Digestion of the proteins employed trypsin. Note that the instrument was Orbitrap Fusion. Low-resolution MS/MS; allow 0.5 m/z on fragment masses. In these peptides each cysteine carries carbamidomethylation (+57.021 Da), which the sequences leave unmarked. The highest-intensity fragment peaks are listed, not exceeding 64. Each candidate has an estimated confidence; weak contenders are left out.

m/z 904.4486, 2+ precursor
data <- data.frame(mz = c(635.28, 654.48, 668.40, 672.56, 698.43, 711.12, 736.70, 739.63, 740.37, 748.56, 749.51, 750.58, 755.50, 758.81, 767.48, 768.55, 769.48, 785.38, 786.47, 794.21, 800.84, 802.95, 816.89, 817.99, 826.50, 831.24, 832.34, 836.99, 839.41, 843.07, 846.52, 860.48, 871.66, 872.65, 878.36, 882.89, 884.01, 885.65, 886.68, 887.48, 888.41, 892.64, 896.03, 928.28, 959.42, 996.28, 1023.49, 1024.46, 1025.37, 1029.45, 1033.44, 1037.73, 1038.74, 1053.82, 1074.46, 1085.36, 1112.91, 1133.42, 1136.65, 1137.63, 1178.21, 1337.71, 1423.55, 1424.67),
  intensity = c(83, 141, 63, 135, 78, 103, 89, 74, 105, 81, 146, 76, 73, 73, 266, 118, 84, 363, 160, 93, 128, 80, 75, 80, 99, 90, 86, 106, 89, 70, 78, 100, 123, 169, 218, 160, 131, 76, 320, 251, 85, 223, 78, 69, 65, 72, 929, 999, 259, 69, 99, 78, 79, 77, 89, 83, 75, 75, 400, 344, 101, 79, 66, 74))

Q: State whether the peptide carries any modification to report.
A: Yes, it is modified: oxidation on M10.

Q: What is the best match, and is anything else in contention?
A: GDVISSLLPM[Oxidation]VDNFER
Probability: 0.99
Alternative assignments: none in contention

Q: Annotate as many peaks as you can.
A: 654.48: b7-H2O, 672.56: b7, 767.48: b8-H2O, 768.55: b8-H2O M+1, 785.38: b8, 786.47: b8 M+1, 1023.49: y8, 1029.45: b10, 1136.65: y9, 1137.63: y9 M+1

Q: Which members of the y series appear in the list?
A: y8 and y9.

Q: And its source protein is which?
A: GrpE protein homolog (KP509_14G065300, A0A8T2TDV4), residues 186 to 201.

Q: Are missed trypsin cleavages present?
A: No missed sites.

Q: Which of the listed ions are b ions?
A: b7, b8 and b10.